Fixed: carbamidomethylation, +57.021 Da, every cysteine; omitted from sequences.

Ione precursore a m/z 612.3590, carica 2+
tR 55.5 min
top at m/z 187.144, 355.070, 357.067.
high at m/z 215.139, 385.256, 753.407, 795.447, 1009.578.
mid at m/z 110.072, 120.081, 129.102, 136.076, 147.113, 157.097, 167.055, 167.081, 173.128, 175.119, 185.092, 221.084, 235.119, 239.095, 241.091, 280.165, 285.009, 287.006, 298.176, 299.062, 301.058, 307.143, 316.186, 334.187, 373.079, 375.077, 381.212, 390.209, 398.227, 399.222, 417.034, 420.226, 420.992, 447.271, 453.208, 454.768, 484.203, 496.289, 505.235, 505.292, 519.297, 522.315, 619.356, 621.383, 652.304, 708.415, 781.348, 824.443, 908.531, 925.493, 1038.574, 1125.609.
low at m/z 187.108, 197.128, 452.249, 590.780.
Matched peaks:
110.072: imm. H
175.119: y1
187.144: a2
197.128: b2-H2O
215.139: b2
298.176: b3-H2O
316.186: b3
334.187: int(VHP)
385.256: y3
398.227: y7^2
447.271: int(VHPI)
454.768: y8^2
496.289: y9-H2O^2
505.292: y9^2
522.315: y4
621.383: y5
708.415: y6
795.447: y7
908.531: y8
1009.578: y9
Candidate: TLTLSSVHPIR
Probability: 0.99
Modified residues: none
Molecular formula: C54H94N16O16
Theoretical neutral mass: 1222.7034 Da
Precursor mass error: +0.1 ppm
Explained intensity: 39%
Bond coverage: 8 of 10
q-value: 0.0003
Source protein: F-box domain (A0A0F7SEW0)
Protein positions: 171-181
Taxon: Phaffia rhodozyma
Measured neutral mass: 1222.703 Da
Order not fixed by the main ion series: T1-L2, P9-I10

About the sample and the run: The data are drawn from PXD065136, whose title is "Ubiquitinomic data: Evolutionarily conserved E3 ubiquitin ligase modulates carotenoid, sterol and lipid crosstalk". organism=Phaffia rhodozyma. Conditions of this sample: strain: CBS 6938; material: cells; time: 12 h culture; extract: K-ε-GG ubiquitin remnant peptide enrichment. Digestion: trypsin. The peptide ions were fragmented by HCD; the mass spectrometer was Q Exactive HF-X.